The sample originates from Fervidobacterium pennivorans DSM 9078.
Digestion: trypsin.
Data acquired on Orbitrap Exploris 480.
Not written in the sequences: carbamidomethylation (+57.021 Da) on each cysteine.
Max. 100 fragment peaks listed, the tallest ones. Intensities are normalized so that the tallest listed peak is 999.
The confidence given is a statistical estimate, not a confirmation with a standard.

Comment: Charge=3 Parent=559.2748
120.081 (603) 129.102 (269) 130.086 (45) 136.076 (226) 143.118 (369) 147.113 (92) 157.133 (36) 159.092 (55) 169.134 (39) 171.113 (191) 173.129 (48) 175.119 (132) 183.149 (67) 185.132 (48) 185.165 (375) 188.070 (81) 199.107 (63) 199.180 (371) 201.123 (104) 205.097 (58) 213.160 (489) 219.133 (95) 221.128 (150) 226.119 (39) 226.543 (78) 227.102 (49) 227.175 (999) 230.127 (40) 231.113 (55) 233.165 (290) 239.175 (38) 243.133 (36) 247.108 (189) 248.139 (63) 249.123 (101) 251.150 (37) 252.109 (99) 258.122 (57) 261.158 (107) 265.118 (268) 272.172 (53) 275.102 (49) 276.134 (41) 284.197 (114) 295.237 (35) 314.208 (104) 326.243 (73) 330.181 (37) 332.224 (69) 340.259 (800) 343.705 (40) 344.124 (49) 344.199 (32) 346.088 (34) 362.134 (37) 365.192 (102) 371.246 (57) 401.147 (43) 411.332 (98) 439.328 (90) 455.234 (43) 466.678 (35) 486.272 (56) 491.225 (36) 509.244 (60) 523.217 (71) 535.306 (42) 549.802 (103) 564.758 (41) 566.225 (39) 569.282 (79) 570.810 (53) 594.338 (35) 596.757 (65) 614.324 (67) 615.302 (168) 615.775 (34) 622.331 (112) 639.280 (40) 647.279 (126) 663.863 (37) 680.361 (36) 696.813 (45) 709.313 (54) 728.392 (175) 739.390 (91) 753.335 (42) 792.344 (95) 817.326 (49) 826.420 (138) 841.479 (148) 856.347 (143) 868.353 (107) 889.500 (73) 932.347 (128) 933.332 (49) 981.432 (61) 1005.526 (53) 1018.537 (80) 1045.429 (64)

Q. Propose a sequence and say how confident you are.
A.
1. GLLVTFIDNHDM(+15.99)ER (confident, 99%)

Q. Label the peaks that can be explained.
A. 120.081 -> imm(F) | 143.118 -> a2+ | 171.113 -> b2+ | 175.119 -> y1+ | 275.102 -> y4-NH3++ | 284.197 -> b3+ | 466.678 -> y7++ | 491.225 -> y8-CH4SO++ | 523.217 -> y8++ | 564.758 -> y9-CH4SO++ | 566.225 -> y4+ | 596.757 -> y9++ | 639.280 -> y5-CH4SO+ | 647.279 -> y10++ | 696.813 -> y11++ | 817.326 -> y6+ | 841.479 -> b8-H2O+ | 868.353 -> y7-CH4SO+ | 932.347 -> y7+ | 981.432 -> y8-CH4SO+ | 1045.429 -> y8+

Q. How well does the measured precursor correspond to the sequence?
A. The calculated m/z comes out at 559.2751, for an error of -0.6 ppm.

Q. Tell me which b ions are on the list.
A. b2 and b3.

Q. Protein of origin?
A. Alpha-amylase (Ferpe_1956, H9UER2), residues 361 to 374.

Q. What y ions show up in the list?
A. y1, y4, y6, y7, y8, y9, y10 and y11.